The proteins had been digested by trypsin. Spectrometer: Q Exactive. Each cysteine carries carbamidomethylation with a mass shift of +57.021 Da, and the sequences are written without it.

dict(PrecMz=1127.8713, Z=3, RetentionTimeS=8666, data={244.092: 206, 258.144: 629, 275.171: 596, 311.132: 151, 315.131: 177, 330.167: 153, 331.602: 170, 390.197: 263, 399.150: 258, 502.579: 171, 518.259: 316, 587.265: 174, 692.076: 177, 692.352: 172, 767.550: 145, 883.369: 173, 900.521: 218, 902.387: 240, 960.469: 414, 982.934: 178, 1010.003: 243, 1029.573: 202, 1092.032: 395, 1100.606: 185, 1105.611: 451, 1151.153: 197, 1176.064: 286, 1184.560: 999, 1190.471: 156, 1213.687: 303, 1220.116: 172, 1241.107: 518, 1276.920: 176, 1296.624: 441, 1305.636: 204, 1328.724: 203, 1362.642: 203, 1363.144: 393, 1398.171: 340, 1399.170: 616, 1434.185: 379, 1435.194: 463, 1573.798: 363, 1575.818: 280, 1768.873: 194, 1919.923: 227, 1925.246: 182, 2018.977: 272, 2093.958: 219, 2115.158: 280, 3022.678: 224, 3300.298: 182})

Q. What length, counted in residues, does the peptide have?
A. Number of residues: 31.

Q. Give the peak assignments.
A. 275.17 [y2 +QK], 390.20 [y3 +D], 518.26 [y4 +Q], 900.52 [y7 +RLL], 1029.57 [y8 +E], 1100.61 [y9 +A], 1213.69 [y10 +L], 1328.72 [y11 +D], 1573.80 [y14 +GGM], 1919.92 [y17 +SMQ], 960.47 [y17 2+], 2018.98 [y18 +V], 1010.00 [y18 2+], 1184.56 [y21 2+ +GEY], 1241.11 [y22 2+ +I], 1362.64 [y24 2+ +DQ], 1398.17 [y25 2+ +A], 258.14 [b3 +GLS], 587.27 [b6 +EEA], 1176.06 [y21-NH3 2+], 1296.62 [y23-NH3 2+], 883.37 [b9-H2O], 244.09 [internal DQ], 315.13 [internal ADQ], 330.17 [internal LSE], 1363.14 [y24 2+ iso1]

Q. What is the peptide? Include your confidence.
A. GLSEEAADQIGEYVSMQGGMDLAERLLQDQK - very high

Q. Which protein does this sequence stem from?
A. histidine--tRNA ligase (HARS1, A0A671VC14), residues 258 to 288.